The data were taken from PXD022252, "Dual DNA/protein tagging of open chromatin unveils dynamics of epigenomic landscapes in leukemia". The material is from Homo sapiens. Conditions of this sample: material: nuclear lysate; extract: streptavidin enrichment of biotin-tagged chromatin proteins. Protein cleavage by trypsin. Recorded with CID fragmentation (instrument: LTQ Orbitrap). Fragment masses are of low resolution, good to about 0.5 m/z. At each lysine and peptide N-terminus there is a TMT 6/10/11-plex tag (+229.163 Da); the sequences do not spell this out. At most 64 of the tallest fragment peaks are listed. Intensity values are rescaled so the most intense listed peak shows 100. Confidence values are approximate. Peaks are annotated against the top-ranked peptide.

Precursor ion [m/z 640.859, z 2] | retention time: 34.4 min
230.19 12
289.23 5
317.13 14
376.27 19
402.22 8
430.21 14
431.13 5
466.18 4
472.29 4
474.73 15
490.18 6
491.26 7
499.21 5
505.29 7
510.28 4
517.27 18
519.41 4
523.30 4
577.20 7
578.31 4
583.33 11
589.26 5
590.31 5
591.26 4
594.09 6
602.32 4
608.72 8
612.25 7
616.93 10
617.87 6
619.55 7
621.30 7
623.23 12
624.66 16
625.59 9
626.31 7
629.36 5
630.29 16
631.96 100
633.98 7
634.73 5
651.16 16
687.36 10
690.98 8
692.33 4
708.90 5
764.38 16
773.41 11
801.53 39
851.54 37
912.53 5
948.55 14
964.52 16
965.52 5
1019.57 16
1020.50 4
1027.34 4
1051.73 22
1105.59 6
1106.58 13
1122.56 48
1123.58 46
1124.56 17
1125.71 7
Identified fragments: {"289.23": "a1", "317.13": "b1", "402.22": "a2", "430.21": "b2", "431.13": "b2 13C", "499.21": "b3-H2O", "517.27": "b3", "577.20": "y5-NH3", "602.32": "a4", "630.29": "b4", "631.96": "p-H2O^2", "651.16": "y6", "687.36": "b5", "764.38": "y7", "773.41": "a6", "801.53": "b6", "851.54": "y8", "948.55": "b7", "964.52": "y9", "965.52": "y9 13C", "1019.57": "b8", "1020.50": "b8 13C", "1106.58": "b9"}
Top candidate: SLSIGNFASR
Reliability: firm, 99%
Mods: only the fixed ones
Formula: C53[13C]4H94N15[15N]O17
Calculated monoisotopic mass: 1279.7087 Da
Bond coverage: 9 of 9
Residues whose order the peaks leave open: none